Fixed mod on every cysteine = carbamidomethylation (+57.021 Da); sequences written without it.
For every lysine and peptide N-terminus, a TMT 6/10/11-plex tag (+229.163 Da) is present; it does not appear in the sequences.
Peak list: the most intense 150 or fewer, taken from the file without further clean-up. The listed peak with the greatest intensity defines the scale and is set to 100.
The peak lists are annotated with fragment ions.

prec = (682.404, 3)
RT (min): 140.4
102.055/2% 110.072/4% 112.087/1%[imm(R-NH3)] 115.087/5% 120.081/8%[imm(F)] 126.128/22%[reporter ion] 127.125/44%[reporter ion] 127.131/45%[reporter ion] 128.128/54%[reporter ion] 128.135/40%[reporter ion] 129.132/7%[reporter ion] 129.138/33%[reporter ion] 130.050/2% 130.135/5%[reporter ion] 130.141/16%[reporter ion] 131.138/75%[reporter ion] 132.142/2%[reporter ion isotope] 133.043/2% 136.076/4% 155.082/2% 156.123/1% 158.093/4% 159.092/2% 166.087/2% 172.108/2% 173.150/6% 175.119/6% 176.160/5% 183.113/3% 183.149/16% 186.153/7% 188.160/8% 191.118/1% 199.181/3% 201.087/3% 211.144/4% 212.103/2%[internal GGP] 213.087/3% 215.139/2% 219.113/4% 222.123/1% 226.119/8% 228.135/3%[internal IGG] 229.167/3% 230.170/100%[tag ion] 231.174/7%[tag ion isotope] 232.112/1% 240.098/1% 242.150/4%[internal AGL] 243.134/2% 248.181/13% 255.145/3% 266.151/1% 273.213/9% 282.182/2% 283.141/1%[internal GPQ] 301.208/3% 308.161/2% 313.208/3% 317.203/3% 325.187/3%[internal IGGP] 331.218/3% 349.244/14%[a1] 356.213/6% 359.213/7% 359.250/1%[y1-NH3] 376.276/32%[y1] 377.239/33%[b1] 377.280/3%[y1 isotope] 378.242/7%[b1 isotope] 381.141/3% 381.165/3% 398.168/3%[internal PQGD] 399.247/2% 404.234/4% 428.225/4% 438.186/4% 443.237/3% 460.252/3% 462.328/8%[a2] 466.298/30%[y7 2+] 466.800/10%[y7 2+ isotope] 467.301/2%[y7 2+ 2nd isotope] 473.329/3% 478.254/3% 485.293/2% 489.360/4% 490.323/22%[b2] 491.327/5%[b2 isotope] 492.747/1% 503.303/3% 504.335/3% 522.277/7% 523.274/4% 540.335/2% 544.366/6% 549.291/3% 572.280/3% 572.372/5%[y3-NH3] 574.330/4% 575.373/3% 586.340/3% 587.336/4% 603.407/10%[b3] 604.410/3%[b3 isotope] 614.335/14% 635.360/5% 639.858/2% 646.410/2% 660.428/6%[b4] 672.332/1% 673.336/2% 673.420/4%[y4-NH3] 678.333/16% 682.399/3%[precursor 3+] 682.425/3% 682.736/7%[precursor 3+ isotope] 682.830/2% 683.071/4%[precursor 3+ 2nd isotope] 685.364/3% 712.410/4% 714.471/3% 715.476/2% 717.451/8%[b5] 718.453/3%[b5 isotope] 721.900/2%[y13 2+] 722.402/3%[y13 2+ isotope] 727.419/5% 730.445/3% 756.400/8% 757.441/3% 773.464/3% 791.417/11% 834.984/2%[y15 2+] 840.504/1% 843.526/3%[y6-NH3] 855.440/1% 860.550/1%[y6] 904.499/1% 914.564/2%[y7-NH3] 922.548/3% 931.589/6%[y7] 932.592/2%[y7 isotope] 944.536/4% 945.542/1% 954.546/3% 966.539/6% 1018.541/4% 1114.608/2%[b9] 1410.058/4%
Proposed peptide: FIIGGPQGDAGLTGRK
How sure: 90%
Other contenders: -
Mods: only the fixed ones | Chemical formula: C86[13C]8H155N23[15N]2O25 | Theoretical neutral mass: 2044.1835 Da | Share of listed intensity explained: 66% | Precursor neutral mass: 2044.190 Da | Order not fixed by the main ion series: P6-D9, G11-R15

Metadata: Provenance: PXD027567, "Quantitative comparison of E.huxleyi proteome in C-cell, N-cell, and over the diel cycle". Organism of origin: Emiliania huxleyi. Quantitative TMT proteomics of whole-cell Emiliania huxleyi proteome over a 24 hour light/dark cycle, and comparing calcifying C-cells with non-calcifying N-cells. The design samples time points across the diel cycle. The digestion used trypsin. Instrument and fragmentation method: Q Exactive HF, HCD.